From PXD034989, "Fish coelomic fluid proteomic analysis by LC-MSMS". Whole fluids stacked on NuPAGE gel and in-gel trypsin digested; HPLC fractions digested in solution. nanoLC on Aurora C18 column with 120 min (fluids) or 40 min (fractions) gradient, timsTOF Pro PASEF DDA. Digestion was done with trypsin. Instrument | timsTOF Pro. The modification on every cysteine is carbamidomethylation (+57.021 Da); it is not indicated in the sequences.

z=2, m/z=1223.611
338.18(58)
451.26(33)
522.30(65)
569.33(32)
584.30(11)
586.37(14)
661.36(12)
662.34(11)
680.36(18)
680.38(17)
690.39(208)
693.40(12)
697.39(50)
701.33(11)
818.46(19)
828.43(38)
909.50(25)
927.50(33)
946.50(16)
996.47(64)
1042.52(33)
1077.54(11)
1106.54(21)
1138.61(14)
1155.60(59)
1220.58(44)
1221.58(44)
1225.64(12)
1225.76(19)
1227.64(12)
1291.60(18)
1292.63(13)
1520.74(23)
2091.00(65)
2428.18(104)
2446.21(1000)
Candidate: ELIVNQMVDIANCQQPAALYR
ID confidence: 99%
Runners-up: nothing close
Calculated mass: 2445.2145 Da | Share of listed intensity explained: 86% | Protein: Vitellogenin 3, phosvitinless (vtg3, A0A6P6KWK8) | Position in protein: 176-196 | Order taken from the database: E1-I3, P16-A17, Y20-R21
Assigned peaks:
338.18 → y2
451.26 → y3
522.30 → y4
690.39 → y6
818.46 → y7
946.50 → y8
1106.54 → y9
1220.58 → y10
1291.60 → y11
996.47 → y17^2+
2091.00 → y18
569.33 → b5
697.39 → b6
828.43 → b7
927.50 → b8
1042.52 → b9
1155.60 → b10
680.36 → b6-NH3
2446.21 → p
1221.58 → y10 13C